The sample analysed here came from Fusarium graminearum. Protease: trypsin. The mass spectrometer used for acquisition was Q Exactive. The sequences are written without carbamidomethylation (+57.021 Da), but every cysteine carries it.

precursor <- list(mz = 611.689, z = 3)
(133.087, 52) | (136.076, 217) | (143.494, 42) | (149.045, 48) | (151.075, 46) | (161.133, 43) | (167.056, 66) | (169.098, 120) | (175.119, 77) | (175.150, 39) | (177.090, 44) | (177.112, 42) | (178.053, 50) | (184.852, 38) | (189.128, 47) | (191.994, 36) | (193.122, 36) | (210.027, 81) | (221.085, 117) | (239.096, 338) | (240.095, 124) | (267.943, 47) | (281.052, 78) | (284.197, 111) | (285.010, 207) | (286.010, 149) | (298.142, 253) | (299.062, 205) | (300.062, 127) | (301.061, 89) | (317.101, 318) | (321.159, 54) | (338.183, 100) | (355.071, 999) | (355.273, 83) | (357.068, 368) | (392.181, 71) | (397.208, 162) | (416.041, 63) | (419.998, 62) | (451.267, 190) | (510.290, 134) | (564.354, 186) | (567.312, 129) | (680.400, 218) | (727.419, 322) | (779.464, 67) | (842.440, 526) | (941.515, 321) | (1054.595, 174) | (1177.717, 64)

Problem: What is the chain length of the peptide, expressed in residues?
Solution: It contains 16 residues.

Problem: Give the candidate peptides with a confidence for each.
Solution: IGLVPAEVLVDYLLYR - 99%

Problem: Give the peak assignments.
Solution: y1+ (175.119) | y2+ (338.183) | y3+ (451.267) | y4+ (564.354) | y5+ (727.419) | y6+ (842.440) | y7+ (941.515) | y8+ (1054.595) | b3+ (284.197) | b7+ (680.400) | b8+ (779.464) | y2-NH3+ (321.159) | int PAE (298.142) | int DYL (392.181) | int VPAE (397.208) | int PAEVL (510.290) | imm(Y) (136.076)

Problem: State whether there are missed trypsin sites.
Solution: Count: 0.

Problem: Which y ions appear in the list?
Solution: y1, y2, y3, y4, y5, y6, y7 and y8.